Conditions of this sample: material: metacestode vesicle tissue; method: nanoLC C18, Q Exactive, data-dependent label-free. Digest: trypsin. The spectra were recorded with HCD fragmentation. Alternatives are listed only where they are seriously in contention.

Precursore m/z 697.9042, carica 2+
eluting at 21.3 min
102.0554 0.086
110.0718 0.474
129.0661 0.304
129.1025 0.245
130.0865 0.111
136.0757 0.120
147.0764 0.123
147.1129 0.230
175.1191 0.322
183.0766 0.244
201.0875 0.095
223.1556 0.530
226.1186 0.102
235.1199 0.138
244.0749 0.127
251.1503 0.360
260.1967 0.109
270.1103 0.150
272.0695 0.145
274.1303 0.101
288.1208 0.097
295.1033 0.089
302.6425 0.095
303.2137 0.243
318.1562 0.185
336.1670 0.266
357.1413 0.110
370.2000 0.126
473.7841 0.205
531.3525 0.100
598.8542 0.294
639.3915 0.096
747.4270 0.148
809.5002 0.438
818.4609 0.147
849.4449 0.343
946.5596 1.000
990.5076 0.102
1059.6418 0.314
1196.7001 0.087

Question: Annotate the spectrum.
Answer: immonium H (110.0718), y1 (175.1191), internal HI-CO (223.1556), internal PH (235.1199), internal HI (251.1503), b3-H2O (318.1562), b3 (336.1670), y8²⁺ (473.7841), y10²⁺ (598.8542), y5 (639.3915), y7 (809.5002), y8 (946.5596), y9 (1059.6418), y10 (1196.7001)

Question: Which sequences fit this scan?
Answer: TPHIHGITHLIR - firm

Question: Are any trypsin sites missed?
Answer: The peptide contains none.

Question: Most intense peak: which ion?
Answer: What appears at m/z 946.5596 is y8, namely the last 8 residues (HGITHLIR), charge 1+.

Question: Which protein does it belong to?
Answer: Cytochrome b c1 complex subunit 2 (EmuJ_000091700, A0A087VYA3), residues 73 to 84.

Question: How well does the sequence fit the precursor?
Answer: Expected m/z 697.9044; deviation -0.3 ppm.